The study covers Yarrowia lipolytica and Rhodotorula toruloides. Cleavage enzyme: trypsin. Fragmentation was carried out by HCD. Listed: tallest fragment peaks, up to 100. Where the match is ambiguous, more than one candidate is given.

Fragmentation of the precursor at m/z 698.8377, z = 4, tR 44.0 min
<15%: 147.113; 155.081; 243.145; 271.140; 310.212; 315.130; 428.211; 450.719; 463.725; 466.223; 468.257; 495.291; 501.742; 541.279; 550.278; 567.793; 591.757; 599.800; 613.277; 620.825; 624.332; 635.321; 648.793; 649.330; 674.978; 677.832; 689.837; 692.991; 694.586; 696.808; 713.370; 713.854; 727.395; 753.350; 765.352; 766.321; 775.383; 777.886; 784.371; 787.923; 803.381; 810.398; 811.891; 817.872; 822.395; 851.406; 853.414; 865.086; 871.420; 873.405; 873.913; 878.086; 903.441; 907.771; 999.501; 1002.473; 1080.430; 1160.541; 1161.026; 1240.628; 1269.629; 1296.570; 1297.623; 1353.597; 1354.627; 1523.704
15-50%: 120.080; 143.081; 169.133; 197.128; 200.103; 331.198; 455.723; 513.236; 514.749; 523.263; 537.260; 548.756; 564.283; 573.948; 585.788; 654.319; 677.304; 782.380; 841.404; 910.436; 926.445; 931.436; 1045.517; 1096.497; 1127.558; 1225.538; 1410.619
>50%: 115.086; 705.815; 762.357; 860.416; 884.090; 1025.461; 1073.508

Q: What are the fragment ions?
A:
115.086 a2
120.080 immonium F
143.081 b2
147.113 y1
155.081 int PG
169.133 int PV-CO
197.128 int PV
200.103 b3
243.145 a4
271.140 b4
310.212 int PVL
315.130 int QGE
331.198 y3
455.723 y9²⁺
463.725 b12²⁺
468.257 y4
495.291 int PVLGGA
513.236 y10²⁺
537.260 b13²⁺
541.279 b7
548.756 y11²⁺
573.948 y18³⁺
585.788 b14²⁺
613.277 y12²⁺
635.321 b15²⁺
648.793 y13²⁺
654.319 y6
677.304 y14²⁺
694.586 prec-NH3⁴⁺
696.808 y15-H2O²⁺
705.815 y15²⁺
753.350 y16-H2O²⁺
762.357 y16²⁺
765.352 b10-NH3
782.380 b10
803.381 y25³⁺
811.891 y17²⁺
822.395 y26³⁺
841.404 y27³⁺
851.406 b11-H2O
853.414 y8
860.416 y18²⁺
865.086 y28³⁺
884.090 y29³⁺
907.771 y30³⁺
910.436 y9
926.445 b12
1025.461 y10
1045.517 a13
1073.508 b13
1096.497 y11
1225.538 y12
1269.629 b15
1296.570 y13
1353.597 y14
1410.619 y15
1523.704 y16

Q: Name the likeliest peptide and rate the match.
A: AAGAGGRPGSSGFPVLGGAEAN(deam)GAQGEHPSK 99%

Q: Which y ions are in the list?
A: y1, y3, y4, y6, y8, y9, y10, y11, y12, y13, y14, y15, y16, y17, y18, y25, y26, y27, y28, y29 and y30.

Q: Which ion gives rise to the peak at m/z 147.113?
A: What appears at m/z 147.113 is y1, namely the last residue (K), charge 1+.

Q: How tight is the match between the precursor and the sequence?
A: Expected m/z 698.8391; deviation -2.0 ppm.

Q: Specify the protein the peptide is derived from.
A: WD40-repeat-containing domain protein (AAT19DRAFT_11894, A0A2S9ZVW7, Rhodotorula toruloides), residues 202 to 232 (not unique: other genes encoding it, 1).